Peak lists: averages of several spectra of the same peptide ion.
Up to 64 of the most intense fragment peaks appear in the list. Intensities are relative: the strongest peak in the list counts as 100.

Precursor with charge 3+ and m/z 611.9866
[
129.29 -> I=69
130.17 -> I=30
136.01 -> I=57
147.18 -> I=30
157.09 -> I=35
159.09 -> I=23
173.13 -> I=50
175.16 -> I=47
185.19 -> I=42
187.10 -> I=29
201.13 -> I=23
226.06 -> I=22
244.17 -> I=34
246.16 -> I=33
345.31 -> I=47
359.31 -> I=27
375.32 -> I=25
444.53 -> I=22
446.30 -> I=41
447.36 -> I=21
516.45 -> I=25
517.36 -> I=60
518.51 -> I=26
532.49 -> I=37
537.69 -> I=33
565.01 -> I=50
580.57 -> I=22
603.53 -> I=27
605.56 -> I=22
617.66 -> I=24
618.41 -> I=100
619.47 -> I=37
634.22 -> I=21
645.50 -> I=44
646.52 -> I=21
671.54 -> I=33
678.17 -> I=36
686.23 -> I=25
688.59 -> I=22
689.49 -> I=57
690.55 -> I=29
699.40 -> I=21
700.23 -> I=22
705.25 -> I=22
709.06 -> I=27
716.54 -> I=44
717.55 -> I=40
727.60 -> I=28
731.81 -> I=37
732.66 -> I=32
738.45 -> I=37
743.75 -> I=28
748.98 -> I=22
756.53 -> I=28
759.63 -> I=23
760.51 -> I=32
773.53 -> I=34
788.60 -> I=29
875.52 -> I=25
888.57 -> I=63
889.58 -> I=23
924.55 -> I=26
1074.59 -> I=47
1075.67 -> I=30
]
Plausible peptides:
* YRLVLAGDADAATAAEAR, probability 0.99
PTMs: none | Calculated monoisotopic mass: 1832.9381 Da | Bond coverage: 14 of 17 | Order not fixed by the main ion series: Y1-V4
Peak labels:
- 136.01: Y immonium
- 175.16: y1
- 246.16: y2
- 345.31: y7^2+
- 375.32: y3
- 446.30: y4
- 517.36: y5
- 518.51: y5 M+1
- 532.49: b4
- 537.69: b10^2+
- 618.41: y6
- 619.47: y6 M+1
- 645.50: b5
- 646.52: b5 M+1
- 689.49: y7
- 690.55: y7 M+1
- 699.40: b6-NH3
- 716.54: b6
- 748.98: y16-H2O^2+
- 756.53: b7-NH3
- 760.51: y8
- 773.53: b7
- 875.52: y9
- 888.57: b8
- 889.58: b8 M+1
- 1074.59: b10
- 1075.67: b10 M+1

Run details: The biological material was derived from Zea mays. MS/MS fragmentation: HCD. Expect fragment mass errors of up to 0.5 m/z.